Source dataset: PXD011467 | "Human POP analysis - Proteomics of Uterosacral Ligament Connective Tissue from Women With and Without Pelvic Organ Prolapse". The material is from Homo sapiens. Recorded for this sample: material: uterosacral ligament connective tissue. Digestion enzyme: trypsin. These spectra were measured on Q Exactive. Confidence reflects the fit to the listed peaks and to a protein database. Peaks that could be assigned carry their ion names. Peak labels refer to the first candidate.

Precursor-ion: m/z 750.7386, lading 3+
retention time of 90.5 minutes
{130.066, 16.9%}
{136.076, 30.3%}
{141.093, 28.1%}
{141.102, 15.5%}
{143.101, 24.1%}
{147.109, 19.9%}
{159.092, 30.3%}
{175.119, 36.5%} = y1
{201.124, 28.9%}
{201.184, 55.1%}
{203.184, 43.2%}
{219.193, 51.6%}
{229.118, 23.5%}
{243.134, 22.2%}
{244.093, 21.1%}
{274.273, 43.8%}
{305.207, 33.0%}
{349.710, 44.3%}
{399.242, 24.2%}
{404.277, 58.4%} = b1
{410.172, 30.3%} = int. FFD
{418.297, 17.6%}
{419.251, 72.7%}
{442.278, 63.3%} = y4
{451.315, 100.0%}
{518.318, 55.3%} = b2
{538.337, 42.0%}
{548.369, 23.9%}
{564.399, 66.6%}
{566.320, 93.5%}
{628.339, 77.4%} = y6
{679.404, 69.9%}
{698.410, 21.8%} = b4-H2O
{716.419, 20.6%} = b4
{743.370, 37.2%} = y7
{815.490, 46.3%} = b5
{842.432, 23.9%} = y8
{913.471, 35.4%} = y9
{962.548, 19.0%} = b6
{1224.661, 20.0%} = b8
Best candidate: (+304.21)-VNPTVFFDIAVDGEPLGR 0.99
PTMs: an iTRAQ 8-plex tag on the N-terminus | Formula: C96[13C]7H160N25[15N]O30 | Calculated monoisotopic mass: 2249.1999 Da | Error: -2.6 ppm | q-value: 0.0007 | Source protein: Peptidyl-prolyl cis-trans isomerase A (PPIA, P62937) | Taxon: Homo sapiens | Observed mass: 2249.194 Da